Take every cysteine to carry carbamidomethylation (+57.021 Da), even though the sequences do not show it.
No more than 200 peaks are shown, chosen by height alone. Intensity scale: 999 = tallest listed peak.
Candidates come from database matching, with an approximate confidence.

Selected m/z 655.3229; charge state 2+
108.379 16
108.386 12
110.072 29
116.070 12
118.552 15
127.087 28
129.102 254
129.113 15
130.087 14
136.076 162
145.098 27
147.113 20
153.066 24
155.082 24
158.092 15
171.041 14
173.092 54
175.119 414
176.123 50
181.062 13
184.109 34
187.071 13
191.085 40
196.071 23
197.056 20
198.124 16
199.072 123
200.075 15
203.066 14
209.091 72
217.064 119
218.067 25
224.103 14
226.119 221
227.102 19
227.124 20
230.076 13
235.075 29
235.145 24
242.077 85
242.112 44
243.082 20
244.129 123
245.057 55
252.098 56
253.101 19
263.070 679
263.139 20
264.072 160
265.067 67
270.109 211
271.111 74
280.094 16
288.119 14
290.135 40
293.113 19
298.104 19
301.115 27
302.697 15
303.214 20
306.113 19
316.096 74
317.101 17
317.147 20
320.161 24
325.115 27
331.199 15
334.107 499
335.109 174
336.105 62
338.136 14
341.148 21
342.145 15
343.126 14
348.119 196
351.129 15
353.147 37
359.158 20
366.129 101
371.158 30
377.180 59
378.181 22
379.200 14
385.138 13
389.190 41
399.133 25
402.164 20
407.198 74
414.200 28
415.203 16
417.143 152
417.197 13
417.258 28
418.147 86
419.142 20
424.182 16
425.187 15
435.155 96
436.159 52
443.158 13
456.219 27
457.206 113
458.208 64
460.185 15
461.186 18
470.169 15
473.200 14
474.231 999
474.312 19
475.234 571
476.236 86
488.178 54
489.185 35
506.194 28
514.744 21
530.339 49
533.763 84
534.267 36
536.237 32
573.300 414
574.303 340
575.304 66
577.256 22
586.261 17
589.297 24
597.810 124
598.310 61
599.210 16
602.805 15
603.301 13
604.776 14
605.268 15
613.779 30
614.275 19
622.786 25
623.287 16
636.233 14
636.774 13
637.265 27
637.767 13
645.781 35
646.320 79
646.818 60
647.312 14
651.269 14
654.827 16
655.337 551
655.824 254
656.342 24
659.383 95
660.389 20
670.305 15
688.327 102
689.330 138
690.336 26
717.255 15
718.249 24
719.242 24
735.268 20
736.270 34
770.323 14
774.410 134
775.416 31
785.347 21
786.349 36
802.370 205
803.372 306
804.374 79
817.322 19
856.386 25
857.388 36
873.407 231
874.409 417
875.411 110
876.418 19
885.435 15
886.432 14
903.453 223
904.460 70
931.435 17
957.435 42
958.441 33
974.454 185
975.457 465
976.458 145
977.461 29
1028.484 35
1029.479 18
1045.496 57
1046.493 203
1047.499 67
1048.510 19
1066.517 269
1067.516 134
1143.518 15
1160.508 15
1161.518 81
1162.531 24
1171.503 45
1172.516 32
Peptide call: N(+0.98)KYEDEINKR (prob. 99%)
Modifications: deamidation on N1; Calculated monoisotopic mass: 1308.6310 Da; Error: +0.2 ppm; Matched intensity: 18%; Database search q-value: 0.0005; Stretches of unproven order: none
Fragment matches: y1 at 175.119, y2 at 303.214, y3 at 417.258, y4 at 530.339, y5 at 659.383, y6 at 774.410, y7 at 903.453, y8 at 1066.517, y8 2+ at 533.763, y9 2+ at 597.810, b2 at 244.129, b4 at 536.237, b5 at 651.269, y1-NH3 at 158.092, y7-H2O at 885.435, y9-NH3 2+ at 589.297, b2-H2O at 226.119, b2-NH3 at 227.102, a3 at 379.200, p-H2O 2+ at 646.320, Imm-R at 129.113, Imm-Y at 136.076, y1 M+1 at 176.123, b2-H2O M+1 at 227.124, y8 2+ M+1 at 534.267, y9 2+ M+1 at 598.310, p-H2O 2+ M+1 at 646.818, y5 M+1 at 660.389, y6 M+1 at 775.416, y7-H2O M+1 at 886.432, y7 M+1 at 904.460, y8 M+1 at 1067.516

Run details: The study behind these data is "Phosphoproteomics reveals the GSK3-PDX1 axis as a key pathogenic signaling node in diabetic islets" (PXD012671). Organisms in this study: Homo sapiens and Mus musculus. Experimental condition: material: pancreatic islets. The proteins were cleaved with trypsin. Spectra were recorded on Q Exactive using HCD fragmentation.